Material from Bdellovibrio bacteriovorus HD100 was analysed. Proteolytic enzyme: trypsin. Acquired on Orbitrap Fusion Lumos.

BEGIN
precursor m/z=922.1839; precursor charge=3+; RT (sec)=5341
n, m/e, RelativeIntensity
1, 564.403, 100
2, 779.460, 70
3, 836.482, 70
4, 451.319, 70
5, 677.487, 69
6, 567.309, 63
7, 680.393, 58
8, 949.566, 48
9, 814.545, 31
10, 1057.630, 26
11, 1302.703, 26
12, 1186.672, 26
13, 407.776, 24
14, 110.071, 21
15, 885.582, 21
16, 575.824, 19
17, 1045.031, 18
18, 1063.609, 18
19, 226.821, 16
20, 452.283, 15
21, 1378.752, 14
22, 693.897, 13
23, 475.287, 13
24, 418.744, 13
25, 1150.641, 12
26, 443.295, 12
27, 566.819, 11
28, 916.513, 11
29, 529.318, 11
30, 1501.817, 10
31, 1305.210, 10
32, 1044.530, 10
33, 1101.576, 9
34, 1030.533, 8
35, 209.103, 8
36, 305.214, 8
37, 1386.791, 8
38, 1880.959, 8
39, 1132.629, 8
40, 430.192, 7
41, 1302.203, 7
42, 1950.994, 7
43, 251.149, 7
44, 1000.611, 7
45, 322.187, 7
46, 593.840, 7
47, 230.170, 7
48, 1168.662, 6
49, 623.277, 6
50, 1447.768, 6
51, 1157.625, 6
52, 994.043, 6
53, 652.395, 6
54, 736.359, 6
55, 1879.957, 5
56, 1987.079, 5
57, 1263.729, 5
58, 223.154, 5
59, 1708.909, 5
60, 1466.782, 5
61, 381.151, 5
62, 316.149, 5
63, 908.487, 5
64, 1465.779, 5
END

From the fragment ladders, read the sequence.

Precursor: m/z 922.1839; charge: 3+; neutral mass: 2763.530 Da.

Here is the y series, read from the C-terminus and starting from water plus a proton (19.018):
y1 451.319: +432.301 = K(+304.21)
y2 564.403: +113.084 = L/I
y3 677.487: +113.084 = L/I
y4 814.545: +137.058 = H
y5 885.582: +71.037 = A
y6 1000.611: +115.029 = D
y7 1057.630: +57.019 = G
y8 1186.672: +129.042 = E
y10 1386.791: +200.119 = a gap that could be L/I + S, or T + V
y11 1501.817: +115.026 = D
Remainder from the last y ion to MH+: 1262.72 = an unresolved gap

The b-ion series, read from the N-terminus, with a start of 1.007 (one proton):
b1 452.283: +451.276 = F with the terminal +304.21
b2 567.309: +115.026 = D
b3 680.393: +113.084 = L/I
b4 779.460: +99.067 = V
b5 836.482: +57.022 = G
b6 949.566: +113.084 = L/I
b7 1063.609: +114.043 = N
b8 1150.641: +87.032 = S
b9 1263.729: +113.088 = L/I
b10 1378.752: +115.023 = D
b11 1465.779: +87.027 = S
b? 1879.957: +414.178 = an unresolved gap
b? 1950.994: +71.037 = A

b 1465.779 plus y 1186.672 differs from the neutral mass plus two protons by 113.09 = L/I

The peptide [+304.2071]-FDIVGINSLDSIEGDAHLLK[+304.2071] is the match, with a theoretical mass of 2763.530 Da. These steps cannot tell L from I.

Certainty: 0.99
Peak assignments: imm H at 110.071 | AH internal at 209.103 | HL-CO internal at 223.154 | HL internal at 251.149 | whole tag at 305.214 | SLD internal at 316.149 | AHL internal at 322.187 | GDAH internal at 381.151 | y4++ at 407.776 | NSLD internal at 430.192 | y5++ at 443.295 | y1 at 451.319 | b1 at 452.283 | y7++ at 529.318 | y2 at 564.403 | b2 at 567.309 | y8++ at 593.840 | a3 at 652.395 | y3 at 677.487 | b3 at 680.393 | y10++ at 693.897 | b4 at 779.460 | y4 at 814.545 | b5 at 836.482 | y5 at 885.582 | y14++ at 908.487 | precursor-NH3+++ at 916.513 | b6 at 949.566 | y6 at 1000.611 | b17++ at 1044.530 | b17++ 13C at 1045.031 | y7 at 1057.630 | b7 at 1063.609 | b8-H2O at 1132.629 | b8 at 1150.641 | y8-H2O at 1168.662 | y8 at 1186.672 | b9 at 1263.729 | b10 at 1378.752 | y10 at 1386.791 | b11-H2O at 1447.768 | b11 at 1465.779 | b11 13C at 1466.782 | y11 at 1501.817 | b15 at 1879.957 | b15 13C at 1880.959 | b16 at 1950.994